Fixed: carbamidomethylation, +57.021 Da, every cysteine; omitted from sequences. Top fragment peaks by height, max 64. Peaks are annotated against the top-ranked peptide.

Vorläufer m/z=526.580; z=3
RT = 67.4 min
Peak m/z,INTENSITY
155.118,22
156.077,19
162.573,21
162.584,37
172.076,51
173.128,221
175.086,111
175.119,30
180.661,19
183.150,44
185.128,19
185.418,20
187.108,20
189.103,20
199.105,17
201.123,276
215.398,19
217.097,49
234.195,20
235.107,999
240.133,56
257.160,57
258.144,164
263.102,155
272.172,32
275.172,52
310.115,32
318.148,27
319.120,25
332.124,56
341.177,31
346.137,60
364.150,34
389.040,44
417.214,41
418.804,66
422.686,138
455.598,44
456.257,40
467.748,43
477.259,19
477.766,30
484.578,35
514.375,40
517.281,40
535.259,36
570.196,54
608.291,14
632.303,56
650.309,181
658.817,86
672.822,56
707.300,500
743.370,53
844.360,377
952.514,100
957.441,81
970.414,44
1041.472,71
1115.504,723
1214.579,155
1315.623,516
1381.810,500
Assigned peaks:
173.128 internal-TV-CO
185.128 internal-AL
187.108 internal-VS
201.123 internal-TV
235.107 a2+
257.160 y2-H2O+
258.144 y2-NH3+
263.102 b2+
275.172 y2+
310.115 internal-HGD
346.137 b3-H2O+
364.150 b3+
422.686 y7++
535.259 y4+
707.300 y6+
844.360 y7+
957.441 y8+
1115.504 y10+
1214.579 y11+
1315.623 y12+
Proposed sequence: DFTVSALHGDMEQK - 99%
Modified residues: none; Chemical formula: C67H104N18O24S; Intensity explained: 66%

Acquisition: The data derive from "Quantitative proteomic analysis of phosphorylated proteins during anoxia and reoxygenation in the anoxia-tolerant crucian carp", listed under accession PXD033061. Sample species: Carassius carassius. Brain tissue lysed, acetone-precipitated, reduced, alkylated and trypsin-digested; phosphopeptides enriched on TiO2; nano-LC C18 50 cm, 180 min gradient; Q Exactive data-dependent top-10 HCD, label-free quantitation. The sample: material: brain; extract: phosphopeptides (TiO2 enrichment). The proteins were cleaved with trypsin. Acquired on Q Exactive.